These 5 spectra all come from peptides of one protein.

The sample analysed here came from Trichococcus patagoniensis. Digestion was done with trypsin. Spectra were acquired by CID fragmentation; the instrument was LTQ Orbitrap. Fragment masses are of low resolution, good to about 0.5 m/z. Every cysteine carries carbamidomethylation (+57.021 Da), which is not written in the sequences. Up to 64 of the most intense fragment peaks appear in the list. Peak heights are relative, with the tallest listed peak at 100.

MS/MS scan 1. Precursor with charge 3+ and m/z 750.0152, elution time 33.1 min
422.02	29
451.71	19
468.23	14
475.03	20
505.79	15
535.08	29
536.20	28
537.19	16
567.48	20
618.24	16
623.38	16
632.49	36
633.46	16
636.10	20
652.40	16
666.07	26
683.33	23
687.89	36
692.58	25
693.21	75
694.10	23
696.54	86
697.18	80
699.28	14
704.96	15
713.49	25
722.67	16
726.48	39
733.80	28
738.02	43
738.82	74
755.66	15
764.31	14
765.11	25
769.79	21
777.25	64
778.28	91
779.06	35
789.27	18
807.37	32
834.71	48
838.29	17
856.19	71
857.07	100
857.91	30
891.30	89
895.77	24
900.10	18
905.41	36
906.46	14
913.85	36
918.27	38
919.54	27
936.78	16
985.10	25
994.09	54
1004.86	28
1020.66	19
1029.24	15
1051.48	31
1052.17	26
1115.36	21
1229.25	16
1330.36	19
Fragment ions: 422.02: y3, 535.08: y4, 623.38: b10-H2O++, 632.49: b10++, 636.10: y5, 693.21: y6, 694.10: y6 isotope, 696.54: b11++, 722.67: y12++, 778.28: b12++, 856.19: y7, 857.07: b14++, 913.85: b15++, 918.27: b7, 994.09: b16++, 1051.48: b17++, 1229.25: y10, 1330.36: y11
Rank 1: IYREWGLTDEEYGTICDK
Probability: 99%

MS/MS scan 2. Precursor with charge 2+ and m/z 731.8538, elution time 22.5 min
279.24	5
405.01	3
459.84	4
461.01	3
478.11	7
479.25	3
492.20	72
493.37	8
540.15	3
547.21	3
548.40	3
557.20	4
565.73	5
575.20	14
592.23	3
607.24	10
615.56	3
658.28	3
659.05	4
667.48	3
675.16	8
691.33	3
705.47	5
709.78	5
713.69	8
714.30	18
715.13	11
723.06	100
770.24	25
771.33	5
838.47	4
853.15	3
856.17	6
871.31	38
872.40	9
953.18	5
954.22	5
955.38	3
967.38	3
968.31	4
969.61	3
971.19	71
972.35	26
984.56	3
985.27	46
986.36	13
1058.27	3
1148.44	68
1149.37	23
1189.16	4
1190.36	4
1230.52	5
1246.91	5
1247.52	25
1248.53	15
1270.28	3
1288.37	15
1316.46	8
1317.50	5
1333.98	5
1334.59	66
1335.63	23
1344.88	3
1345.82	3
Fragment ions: 405.01: y3, 478.11: b4, 479.25: b4 isotope, 492.20: y4, 493.37: y4 isotope, 575.20: b5-NH3, 592.23: b5, 607.24: y5, 723.06: prec-H2O++, 770.24: y6, 771.33: y6 isotope, 838.47: b7-H2O, 871.31: y7, 872.40: y7 isotope, 967.38: y8-H2O, 968.31: y8-NH3, 971.19: b8, 972.35: b8 isotope, 985.27: y8, 986.36: y8 isotope, 1058.27: b9, 1148.44: y9, 1149.37: y9 isotope, 1230.52: y10-NH3, 1247.52: y10, 1248.53: y10 isotope, 1288.37: b11, 1316.46: y11-H2O, 1334.59: y11, 1335.63: y11 isotope
Rank 1: KSVYNTYDSMVR
Probability: 99%

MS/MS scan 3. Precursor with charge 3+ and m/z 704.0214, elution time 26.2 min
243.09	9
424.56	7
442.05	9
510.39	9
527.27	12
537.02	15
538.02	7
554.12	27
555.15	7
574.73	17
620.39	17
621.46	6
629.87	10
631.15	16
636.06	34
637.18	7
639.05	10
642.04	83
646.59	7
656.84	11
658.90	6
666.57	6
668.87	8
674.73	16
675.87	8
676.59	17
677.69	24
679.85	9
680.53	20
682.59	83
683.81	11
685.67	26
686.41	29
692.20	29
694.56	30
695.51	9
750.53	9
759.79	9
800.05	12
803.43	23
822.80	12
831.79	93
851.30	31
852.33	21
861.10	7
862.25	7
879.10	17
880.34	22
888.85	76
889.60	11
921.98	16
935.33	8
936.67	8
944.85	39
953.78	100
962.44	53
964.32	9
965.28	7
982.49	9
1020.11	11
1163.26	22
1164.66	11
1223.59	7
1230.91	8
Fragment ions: 574.73: y10++, 639.05: y11++, 642.04: y17+++, 680.53: y18+++, 759.79: y13++ or b14-H2O++, 803.43: y14++, 831.79: y15++, 888.85: y16++, 953.78: b17++ or y17-H2O++, 962.44: b9 or y17++, 982.49: b18++, 1020.11: y18++
Rank 1: ADFNGSELQKM(ox)ELGKIEGK
Probability: 99%

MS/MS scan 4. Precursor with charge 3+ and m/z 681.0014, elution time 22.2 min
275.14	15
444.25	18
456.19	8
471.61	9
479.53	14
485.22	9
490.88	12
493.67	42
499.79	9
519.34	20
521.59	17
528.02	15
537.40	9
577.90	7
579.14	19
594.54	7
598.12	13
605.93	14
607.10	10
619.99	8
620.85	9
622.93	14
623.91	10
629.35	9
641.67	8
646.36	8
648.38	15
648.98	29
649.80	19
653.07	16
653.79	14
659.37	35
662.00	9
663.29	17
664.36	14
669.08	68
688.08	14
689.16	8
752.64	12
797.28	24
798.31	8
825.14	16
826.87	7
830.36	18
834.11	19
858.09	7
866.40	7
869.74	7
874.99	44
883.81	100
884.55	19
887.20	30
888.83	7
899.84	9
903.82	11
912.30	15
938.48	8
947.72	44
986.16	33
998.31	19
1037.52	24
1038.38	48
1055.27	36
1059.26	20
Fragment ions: 275.14: y3, 444.25: b9++, 493.67: b10++, 499.79: y9++, 528.02: y10++, 577.90: y11++, 579.14: b12++, 622.93: b13++, 641.67: y13++, 688.08: b6, 689.16: b6 isotope, 752.64: b15++, 797.28: y7, 798.31: y7 isotope, 830.36: b8, 834.11: y17++ or b16++, 866.40: y8-H2O, 874.99: b17-H2O++, 883.81: b17++, 887.20: b9, 888.83: y18-H2O++, 912.30: b18++, 947.72: b19++, 986.16: b10, 998.31: y9, 1055.27: y10
Rank 1: DMQKGQAAGVGNSIM(ox)YVGAK
Probability: 99%

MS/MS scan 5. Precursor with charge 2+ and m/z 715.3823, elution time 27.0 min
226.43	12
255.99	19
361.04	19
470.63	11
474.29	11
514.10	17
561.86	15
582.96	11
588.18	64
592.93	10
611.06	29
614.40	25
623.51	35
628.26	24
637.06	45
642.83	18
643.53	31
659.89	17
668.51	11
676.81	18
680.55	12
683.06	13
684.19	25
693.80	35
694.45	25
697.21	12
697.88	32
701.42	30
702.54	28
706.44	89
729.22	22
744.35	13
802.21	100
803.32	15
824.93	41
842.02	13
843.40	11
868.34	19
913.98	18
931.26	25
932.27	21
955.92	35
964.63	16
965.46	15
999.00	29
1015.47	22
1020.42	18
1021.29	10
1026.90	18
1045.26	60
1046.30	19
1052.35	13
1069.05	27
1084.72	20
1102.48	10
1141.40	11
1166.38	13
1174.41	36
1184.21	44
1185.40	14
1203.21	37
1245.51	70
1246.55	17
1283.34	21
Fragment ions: 255.99: b3, 361.04: y3, 474.29: y4, 588.18: y5, 611.06: b6-NH3, 623.51: y11++, 628.26: b6, 684.19: y6-NH3, 701.42: y6, 706.44: prec-H2O++, 729.22: b7, 802.21: y7, 803.32: y7 isotope, 931.26: y8, 1045.26: y9, 1046.30: y9 isotope, 1052.35: b10-NH3, 1166.38: b11-H2O, 1174.41: y10, 1184.21: b11, 1185.40: b11 isotope, 1245.51: y11, 1246.55: y11 isotope, 1283.34: b12
Rank 1: IAAENETINLDVK
Probability: 99%

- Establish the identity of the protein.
  Phosphoribosylformylglycinamidine synthase subunit PurL (purL, A0A2T5IIH5).

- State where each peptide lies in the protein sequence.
  IYREWGLTDEEYGTICDK (16-33), DMQKGQAAGVGNSIMYVGAK (198-217), KSVYNTYDSMVR (426-437), ADFNGSELQKMELGKIEGK (590-608), IAAENETINLDVK (712-724).

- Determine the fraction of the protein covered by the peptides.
  82 of 742 residues (11%).